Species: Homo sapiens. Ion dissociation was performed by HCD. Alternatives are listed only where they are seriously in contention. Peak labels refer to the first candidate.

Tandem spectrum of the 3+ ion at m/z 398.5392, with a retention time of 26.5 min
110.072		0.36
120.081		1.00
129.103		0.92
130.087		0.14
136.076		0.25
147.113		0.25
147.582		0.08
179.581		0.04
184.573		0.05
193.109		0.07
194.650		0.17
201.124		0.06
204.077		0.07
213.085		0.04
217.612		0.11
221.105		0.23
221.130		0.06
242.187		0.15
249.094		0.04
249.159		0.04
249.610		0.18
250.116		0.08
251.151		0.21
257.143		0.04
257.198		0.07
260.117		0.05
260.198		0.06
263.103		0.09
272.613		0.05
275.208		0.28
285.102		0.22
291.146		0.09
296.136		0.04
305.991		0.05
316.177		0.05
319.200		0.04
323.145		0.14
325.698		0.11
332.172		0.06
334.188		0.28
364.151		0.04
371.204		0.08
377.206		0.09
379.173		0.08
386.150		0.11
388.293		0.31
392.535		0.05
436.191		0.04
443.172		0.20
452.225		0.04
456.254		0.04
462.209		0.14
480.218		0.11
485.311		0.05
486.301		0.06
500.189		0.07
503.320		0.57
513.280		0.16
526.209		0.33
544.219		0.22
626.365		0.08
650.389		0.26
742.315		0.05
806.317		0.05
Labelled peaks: 110.072 immonium H | 120.081 immonium F | 129.103 y1-H2O | 130.087 y1-NH3 | 147.113 y1 | 184.573 b3-H2O(2+) | 194.650 y3(2+) | 213.085 b4-H2O(2+) | 221.105 b2-CH4SO | 242.187 int. LK | 257.198 y2-H2O | 263.103 int. FD | 272.613 b5(2+) | 275.208 y2 | 285.102 b2 | 325.698 y5(2+) | 364.151 int. TFD | 377.206 precursor-CH4SO(3+) | 379.173 b4-CH4SO | 386.150 b3 | 388.293 y3 | 392.535 precursor-H2O(3+) | 443.172 b4 | 480.218 b5-CH4SO | 485.311 y4-H2O | 503.320 y4 | 526.209 b5-H2O | 544.219 b5 | 650.389 y5 | 742.315 b7-CH4SO | 806.317 b7
Top candidate: HM[Oxidation]TGTFDLKK
P(correct): 0.99
Competing matches: nothing close
Monoisotopic mass: 1192.5910 Da; Mass error: +4.0 ppm; Backbone bonds with an ion: 8 of 9; Protein: Serpin A12 (SERPINA12, Q8IW75); Position in protein: 312-321; Observed mass: 1192.596 Da